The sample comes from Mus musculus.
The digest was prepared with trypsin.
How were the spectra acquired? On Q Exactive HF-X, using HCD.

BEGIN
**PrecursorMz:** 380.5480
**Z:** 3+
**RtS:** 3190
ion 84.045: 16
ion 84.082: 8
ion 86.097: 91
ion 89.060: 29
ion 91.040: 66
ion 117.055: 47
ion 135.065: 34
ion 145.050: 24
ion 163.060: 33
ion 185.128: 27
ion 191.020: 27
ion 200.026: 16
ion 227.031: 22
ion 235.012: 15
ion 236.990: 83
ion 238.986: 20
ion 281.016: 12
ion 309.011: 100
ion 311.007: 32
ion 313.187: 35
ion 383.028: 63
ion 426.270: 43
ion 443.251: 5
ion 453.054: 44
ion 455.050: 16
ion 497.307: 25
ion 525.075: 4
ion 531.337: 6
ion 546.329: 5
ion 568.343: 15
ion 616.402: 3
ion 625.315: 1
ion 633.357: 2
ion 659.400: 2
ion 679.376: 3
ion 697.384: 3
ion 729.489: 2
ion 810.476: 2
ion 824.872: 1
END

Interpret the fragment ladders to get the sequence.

For the precursor at m/z 380.5480 in charge state 3+, the neutral mass is 1138.622 Da.

The y series is read from the C-terminus and starts from water plus a proton (19.018):
y1 185.128: +166.110 = R(+10.01)
y2 313.187: +128.059 = Q
y3 426.270: +113.083 = L/I
y4 497.307: +71.037 = A
y5 568.343: +71.036 = A
y6 697.384: +129.041 = E
y7 810.476: +113.092 = L/I
Mass difference, last y ion to MH+: 329.15 = a stretch that the mass alone does not identify

From these steps alone: (329.15 Da)LEAALQR(+10.01). L = Leu or Ile.

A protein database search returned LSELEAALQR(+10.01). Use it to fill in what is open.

Gap 329.15 -> LSE (329.159)
Whole peptide: calculated 1138.622 Da, measured 1138.622.

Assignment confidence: confident, 99%
Interpreted peaks: 185.128 y1, 313.187 y2, 426.270 y3, 497.307 y4, 568.343 y5, 697.384 y6, 810.476 y7, 443.251 b4, 679.376 y6-H2O, 625.315 b6-H2O, 84.045 Imm-E-H2O, 86.097 Imm-L/I